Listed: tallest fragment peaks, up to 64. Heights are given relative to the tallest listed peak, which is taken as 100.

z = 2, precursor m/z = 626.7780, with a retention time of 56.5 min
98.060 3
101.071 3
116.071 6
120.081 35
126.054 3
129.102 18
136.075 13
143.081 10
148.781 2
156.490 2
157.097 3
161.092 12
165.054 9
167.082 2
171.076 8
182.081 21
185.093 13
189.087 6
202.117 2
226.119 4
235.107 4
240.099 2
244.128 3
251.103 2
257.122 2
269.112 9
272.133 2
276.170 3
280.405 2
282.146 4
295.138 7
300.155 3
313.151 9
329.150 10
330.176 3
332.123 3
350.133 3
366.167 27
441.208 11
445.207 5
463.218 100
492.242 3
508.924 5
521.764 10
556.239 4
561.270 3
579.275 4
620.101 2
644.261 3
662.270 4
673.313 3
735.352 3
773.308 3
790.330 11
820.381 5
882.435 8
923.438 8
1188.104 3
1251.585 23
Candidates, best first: {"FSDPSQQPPSY": "99%"}
Modifications: none
Share of listed intensity explained: 61%
Backbone bonds with an ion: 7 of 10
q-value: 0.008
Species: Homo sapiens
Assignments:
182.081 → y1
269.112 → y2
366.167 → y3
463.218 → y4
235.107 → b2
350.133 → b3
662.270 → b6
790.330 → b7
251.103 → y2-H2O
445.207 → y4-H2O
332.123 → b3-H2O
644.261 → b6-H2O
773.308 → b7-NH3
157.097 → PS-CO internal
167.082 → PS-H2O internal
185.093 → PS internal
226.119 → QP internal
257.122 → QQ internal
282.146 → PPS internal
295.138 → PSQ-H2O internal
313.151 → PSQ internal
441.208 → PSQQ internal
101.071 → Imm-Q
120.081 → Imm-F
136.075 → Imm-Y
Likely co-fragmented peptide: STDKFKTDFY (2+, m/z 626.30): b2 189.087, y2 329.150, b5 579.275, y5 673.313, y6 820.381, b8 923.438

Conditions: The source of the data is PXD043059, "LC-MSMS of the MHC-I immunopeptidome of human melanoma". Species sampled: Homo sapiens. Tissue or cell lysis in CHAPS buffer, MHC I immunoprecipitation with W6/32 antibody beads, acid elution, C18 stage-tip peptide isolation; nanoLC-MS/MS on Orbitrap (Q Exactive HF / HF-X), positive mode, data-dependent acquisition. Sample details: extract: MHC class I immunoprecipitated peptides. Keep in mind that nobody digested this sample with a protease before measuring it.